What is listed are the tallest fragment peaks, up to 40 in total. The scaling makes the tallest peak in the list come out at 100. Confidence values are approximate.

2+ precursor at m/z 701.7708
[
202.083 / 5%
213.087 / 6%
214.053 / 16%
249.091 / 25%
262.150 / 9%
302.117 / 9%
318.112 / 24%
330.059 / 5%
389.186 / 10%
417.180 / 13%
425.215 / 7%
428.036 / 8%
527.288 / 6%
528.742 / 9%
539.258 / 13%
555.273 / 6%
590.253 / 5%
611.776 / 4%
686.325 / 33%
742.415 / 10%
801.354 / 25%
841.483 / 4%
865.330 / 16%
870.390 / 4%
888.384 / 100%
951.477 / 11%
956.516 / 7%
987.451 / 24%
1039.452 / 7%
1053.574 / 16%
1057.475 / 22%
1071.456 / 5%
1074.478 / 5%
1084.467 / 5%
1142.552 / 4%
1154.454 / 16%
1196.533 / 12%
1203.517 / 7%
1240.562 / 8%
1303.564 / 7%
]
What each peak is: [(262.150, "y2+"), (425.215, "y3+"), (539.258, "y4+"), (686.325, "y5+"), (801.354, "y6+"), (888.384, "y7+"), (987.451, "y8+"), (1154.454, "y9+"), (249.091, "b2+"), (528.742, "y9-H3PO4++"), (1203.517, "y10-H3PO4+"), (318.112, "b3-H3PO4+"), (417.180, "b4-H3PO4+")]
Proposed peptide: TM(ox)S(ph)VSDFNYSR [confident, 98%]
PTMs: oxidation on M2 and phosphorylation on S3
Elemental formula: C55H84N15O24PS
Theoretical neutral mass: 1401.5272 Da
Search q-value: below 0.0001
From protein: Erbin (ERBIN, Q96RT1)
Neutral mass: 1401.527 Da

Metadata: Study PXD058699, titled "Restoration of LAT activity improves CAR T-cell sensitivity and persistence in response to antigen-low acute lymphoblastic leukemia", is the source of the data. The sample originates from Homo sapiens. The digesting enzyme was trypsin. Instrument of acquisition: Q Exactive HF-X. Fragment m/z values are singly charged equivalents where a charge could be assigned, and as recorded otherwise.